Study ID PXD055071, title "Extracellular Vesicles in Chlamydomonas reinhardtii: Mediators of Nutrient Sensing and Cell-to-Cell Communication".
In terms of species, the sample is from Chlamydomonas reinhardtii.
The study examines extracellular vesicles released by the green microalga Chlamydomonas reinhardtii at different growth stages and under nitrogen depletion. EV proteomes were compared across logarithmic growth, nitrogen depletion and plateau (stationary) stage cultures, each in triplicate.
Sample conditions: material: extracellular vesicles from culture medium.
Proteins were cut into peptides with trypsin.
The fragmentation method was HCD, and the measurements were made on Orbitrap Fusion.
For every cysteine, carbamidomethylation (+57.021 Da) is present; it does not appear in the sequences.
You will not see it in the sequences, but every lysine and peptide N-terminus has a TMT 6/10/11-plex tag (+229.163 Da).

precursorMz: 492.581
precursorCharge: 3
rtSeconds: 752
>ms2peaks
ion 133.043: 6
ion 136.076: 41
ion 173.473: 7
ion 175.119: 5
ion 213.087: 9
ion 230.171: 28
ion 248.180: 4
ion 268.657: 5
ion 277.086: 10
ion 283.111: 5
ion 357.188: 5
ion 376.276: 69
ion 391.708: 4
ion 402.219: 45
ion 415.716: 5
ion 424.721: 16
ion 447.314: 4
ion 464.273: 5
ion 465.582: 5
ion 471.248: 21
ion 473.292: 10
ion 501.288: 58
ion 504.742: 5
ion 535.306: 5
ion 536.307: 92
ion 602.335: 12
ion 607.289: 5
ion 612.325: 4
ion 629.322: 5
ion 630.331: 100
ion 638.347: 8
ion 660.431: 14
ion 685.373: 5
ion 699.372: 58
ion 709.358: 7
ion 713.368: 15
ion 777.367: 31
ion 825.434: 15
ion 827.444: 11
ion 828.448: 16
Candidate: GDVEM(+15.99)YCK, 0.99
Elemental formula: C57[13C]8H104N12[15N]2O20S2 | Calculated mass: 1474.7202 Da | Matched intensity: 78% | Backbone bonds with an ion: 6 of 7 | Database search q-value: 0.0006 | Residues the ladder does not order: G1-D2
Annotation: b4+ (630.33), y2+ (536.31), y1+ (376.28), b3+ (501.29), y3+ (699.37), b2+ (402.22), imm. Y (136.08), b5+ (777.37), cleaved tag (230.17), precursor-CH4SO+++ (471.25), b5-CH4SO+ (713.37), a4+ (602.34), a3+ (473.29), internal EM(+15.99) (277.09), imm. C(cam) (133.04), y2++ (268.66), b4-H2O+ (612.33)